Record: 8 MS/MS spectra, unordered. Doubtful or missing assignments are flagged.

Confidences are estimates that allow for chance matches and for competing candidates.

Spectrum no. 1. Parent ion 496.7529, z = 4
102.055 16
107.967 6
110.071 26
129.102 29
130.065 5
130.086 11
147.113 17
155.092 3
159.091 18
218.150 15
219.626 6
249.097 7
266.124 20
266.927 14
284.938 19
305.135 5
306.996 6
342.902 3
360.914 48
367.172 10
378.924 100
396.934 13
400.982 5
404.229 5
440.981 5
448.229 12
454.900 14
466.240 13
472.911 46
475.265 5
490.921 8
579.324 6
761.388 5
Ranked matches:
- HQTVLENTN(+0.98)GKNTAAWAK (70%)
- HQTVLEN(+0.98)TNGKNTAAWAK (15%)
Precursor neutral mass: 1982.982 Da
Peak labels (first sequence): y1 at 147.113, y2 at 218.150, y3 at 404.229, y4 at 475.265, y7 at 761.388, b2 at 266.124, b3 at 367.172, b4 at 466.240, b5 at 579.324, y1-18 at 129.102, y1-17 at 130.086, b2-17 at 249.097, b4-18 at 448.229, imm(E) at 102.055, imm(H) at 110.071, imm(W) at 159.091

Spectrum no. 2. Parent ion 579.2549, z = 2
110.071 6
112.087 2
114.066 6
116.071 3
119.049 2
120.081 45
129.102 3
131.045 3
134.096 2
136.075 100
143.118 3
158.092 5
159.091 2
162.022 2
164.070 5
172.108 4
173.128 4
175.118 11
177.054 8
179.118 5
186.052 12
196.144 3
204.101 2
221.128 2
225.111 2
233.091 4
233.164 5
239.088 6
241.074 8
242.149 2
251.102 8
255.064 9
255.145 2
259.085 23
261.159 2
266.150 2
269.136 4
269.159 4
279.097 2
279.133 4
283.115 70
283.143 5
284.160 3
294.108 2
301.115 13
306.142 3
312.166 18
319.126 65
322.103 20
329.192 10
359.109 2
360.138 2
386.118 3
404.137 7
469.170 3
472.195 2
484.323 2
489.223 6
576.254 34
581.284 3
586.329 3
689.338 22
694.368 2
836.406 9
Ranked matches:
- (+43.01)-DYFISC(+57.02)PGR (80%)
Precursor neutral mass: 1156.495 Da
Peak labels: y1 at 175.118, y3 at 329.192, y4 at 489.223, y5 at 576.254, y6 at 689.338, y7 at 836.406, b2 at 322.103, b3 at 469.170, y1-17 at 158.092, y3-17 at 312.166, y4-17 at 472.195, a1 at 131.045, a2 at 294.108, int(FI-28) at 233.164, int(FI) at 261.159, imm(R-17) at 112.087, imm(F) at 120.081, imm(Y) at 136.075

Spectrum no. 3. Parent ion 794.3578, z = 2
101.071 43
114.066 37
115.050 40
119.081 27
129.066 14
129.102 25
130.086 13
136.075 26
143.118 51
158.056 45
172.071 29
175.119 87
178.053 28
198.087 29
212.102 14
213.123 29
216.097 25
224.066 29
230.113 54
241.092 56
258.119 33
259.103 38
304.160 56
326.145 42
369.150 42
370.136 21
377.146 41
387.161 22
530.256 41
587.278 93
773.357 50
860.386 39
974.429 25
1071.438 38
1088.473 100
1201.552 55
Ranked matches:
- (+43.01)-NTQINNSWGPEER (90%)
Monoisotopic mass: 1586.7073 Da | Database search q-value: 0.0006 | Precursor neutral mass: 1586.701 Da
Peak labels: y1 at 175.119, y2 at 304.160, y4 at 530.256, y5 at 587.278, y6 at 773.357, y7 at 860.386, y8 at 974.429, y9 at 1088.473, y10 at 1201.552, b1 at 158.056, b2 at 259.103, b3 at 387.161, y9-17 at 1071.438, b2-18 at 241.092, b3-18 at 369.150, b3-17 at 370.136, int(TQ-18) at 212.102, int(TQ) at 230.113, imm(Q) at 101.071

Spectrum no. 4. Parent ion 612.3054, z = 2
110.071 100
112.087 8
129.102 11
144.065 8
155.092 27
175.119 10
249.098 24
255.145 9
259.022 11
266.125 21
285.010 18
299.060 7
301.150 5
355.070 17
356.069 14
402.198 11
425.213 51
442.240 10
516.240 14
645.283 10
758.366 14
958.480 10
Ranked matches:
- HQTVLENTN(-17.03)GK (65%)
- HQTVLEN(-17.03)TNGK (5%)
The fragments leave the site open.
Precursor neutral mass: 1222.596 Da
Peak labels (first sequence): y3 at 301.150, y4 at 402.198, y5 at 516.240, y6 at 645.283, y7 at 758.366, y9 at 958.480, b2 at 266.125, y1-18 at 129.102, b2-17 at 249.098, imm(H) at 110.071

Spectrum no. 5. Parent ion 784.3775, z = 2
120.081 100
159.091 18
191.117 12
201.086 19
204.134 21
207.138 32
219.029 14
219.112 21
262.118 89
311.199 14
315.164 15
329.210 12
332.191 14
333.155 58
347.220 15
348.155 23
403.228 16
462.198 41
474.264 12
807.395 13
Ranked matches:
- (+43.01)-AFAELWAFDAAQGK (90%)
Monoisotopic mass: 1566.7467 Da | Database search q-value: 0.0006 | Precursor neutral mass: 1566.740 Da
Peak labels: y2 at 204.134, y3 at 332.191, y4 at 403.228, y5 at 474.264, y8 at 807.395, b2 at 262.118, b3 at 333.155, b4 at 462.198, y3-17 at 315.164, int(FA-28) at 191.117, int(AE) at 201.086, int(FA) at 219.112, int(FAE) at 348.155, imm(F) at 120.081, imm(W) at 159.091

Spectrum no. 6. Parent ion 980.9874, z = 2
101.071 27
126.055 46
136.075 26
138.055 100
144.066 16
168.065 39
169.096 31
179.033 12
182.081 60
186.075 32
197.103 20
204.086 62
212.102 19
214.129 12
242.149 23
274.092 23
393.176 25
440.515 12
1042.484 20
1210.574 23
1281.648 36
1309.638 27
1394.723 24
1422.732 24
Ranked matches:
- GRPC(+57.02)LAWNSPAVLQQTY (90%)
Monoisotopic mass: 1959.9625 Da | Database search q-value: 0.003 | Precursor neutral mass: 1959.960 Da | Termini: one end was not made by the enzyme
Peak labels: y1 at 182.081, b2 at 214.129, b9 at 1042.484, b11 at 1210.574, b12 at 1309.638, b13 at 1422.732, y3-18 at 393.176, b2-17 at 197.103, a12 at 1281.648, a13 at 1394.723, imm(Q) at 101.071, imm(Y) at 136.075

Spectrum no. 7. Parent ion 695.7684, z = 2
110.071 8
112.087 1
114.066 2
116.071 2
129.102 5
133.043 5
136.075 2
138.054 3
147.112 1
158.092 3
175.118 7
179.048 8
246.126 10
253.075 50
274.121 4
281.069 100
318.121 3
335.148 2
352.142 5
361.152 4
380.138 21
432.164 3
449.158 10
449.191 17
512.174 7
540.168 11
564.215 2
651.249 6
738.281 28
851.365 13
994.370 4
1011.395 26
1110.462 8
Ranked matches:
- C(+39.99)HVC(+57.02)ISSDNC(+57.02)R (75%)
Precursor neutral mass: 1389.522 Da
Peak labels: y1 at 175.118, y2 at 335.148, y3 at 449.191, y4 at 564.215, y5 at 651.249, y6 at 738.281, y7 at 851.365, y8 at 1011.395, y9 at 1110.462, b2 at 281.069, b3 at 380.138, b4 at 540.168, y1-17 at 158.092, y2-17 at 318.121, y3-17 at 432.164, y8-17 at 994.370, a2 at 253.075, a3 at 352.142, a4 at 512.174, int(C(+57.02)I-28) at 246.126, int(C(+57.02)I) at 274.121, int(C(+57.02)IS) at 361.152, imm(H) at 110.071, imm(R-17) at 112.087, imm(C(cam)) at 133.043

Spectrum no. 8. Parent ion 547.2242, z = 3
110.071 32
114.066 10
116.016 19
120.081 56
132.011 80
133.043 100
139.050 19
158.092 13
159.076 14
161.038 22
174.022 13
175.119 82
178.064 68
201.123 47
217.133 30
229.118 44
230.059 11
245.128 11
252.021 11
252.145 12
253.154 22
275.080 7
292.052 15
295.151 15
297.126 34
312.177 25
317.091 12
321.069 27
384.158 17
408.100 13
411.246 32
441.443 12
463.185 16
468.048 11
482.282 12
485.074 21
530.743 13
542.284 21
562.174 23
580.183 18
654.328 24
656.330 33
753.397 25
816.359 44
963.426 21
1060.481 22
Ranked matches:
- C(+57.02)C(+57.02)SATPFC(+57.02)NMVHR (99%)
Monoisotopic mass: 1638.6524 Da | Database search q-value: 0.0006 | Precursor neutral mass: 1638.651 Da | Termini: one end was not made by the enzyme
Peak labels: y1 at 175.119, y2 at 312.177, y3 at 411.246, y4 at 542.284, y5 at 656.330, y6 at 816.359, y7 at 963.426, y8 at 1060.481, y8(2+) at 530.743, b2 at 321.069, b3 at 408.100, b5 at 580.183, y1-17 at 158.092, y2-17 at 295.151, b5-18 at 562.174, a1 at 133.043, int(SA) at 159.076, int(PF-28) at 217.133, int(PF) at 245.128, int(C(+57.02)N) at 275.080, imm(H) at 110.071, imm(F) at 120.081

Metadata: Species: Rattus norvegicus. The proteins were cleaved with trypsin.